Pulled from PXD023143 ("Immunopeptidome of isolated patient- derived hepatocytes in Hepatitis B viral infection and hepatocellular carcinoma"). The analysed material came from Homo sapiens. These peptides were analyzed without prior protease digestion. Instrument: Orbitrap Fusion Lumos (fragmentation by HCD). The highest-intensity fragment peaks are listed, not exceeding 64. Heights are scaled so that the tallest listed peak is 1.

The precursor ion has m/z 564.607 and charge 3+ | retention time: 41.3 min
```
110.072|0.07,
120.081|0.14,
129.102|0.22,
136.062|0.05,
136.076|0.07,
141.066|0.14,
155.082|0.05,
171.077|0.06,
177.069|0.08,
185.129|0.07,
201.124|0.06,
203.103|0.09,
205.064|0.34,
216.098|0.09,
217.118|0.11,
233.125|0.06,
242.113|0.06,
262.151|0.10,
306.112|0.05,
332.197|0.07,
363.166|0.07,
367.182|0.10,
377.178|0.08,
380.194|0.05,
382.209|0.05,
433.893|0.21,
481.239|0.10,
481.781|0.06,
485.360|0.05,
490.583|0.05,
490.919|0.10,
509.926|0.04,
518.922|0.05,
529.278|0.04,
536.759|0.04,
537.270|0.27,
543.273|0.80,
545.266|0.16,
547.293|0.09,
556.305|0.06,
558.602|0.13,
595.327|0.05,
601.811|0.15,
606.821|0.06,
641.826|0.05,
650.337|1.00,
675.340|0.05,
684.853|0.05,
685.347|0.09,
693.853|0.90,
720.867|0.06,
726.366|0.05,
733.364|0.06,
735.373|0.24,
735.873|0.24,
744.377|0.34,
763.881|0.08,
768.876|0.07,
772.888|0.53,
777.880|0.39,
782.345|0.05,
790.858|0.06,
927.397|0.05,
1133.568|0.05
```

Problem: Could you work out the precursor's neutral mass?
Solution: First m/z − 1.00728, then × 3: 1690.799 Da.

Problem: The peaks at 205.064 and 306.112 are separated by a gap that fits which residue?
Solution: The gap equals 101.048 and corresponds to threonine (T), which has a residue mass of 101.048.

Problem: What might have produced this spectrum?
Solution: M(+15.99)GTSPLQIDRAEDRS - almost certain

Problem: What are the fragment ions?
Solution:
262.151,y(2)
377.178,y(3)
733.364,y(6)
367.182,y(6)^2
481.239,y(8)^2
545.266,y(9)^2
601.811,y(10)^2
650.337,y(11)^2
693.853,y(12)^2
744.377,y(13)^2
772.888,y(14)^2
205.064,b(2)
306.112,b(3)
536.759,y(9)-NH3^2
641.826,y(11)-NH3^2
684.853,y(12)-H2O^2
735.373,y(13)-H2O^2
763.881,y(14)-H2O^2
141.066,b(2)-CH4SO
242.113,b(3)-CH4SO
177.069,a(2)
543.273,precursor-CH4SO^3
558.602,precursor-H2O^3
735.873,y(13)-H2O^2 13C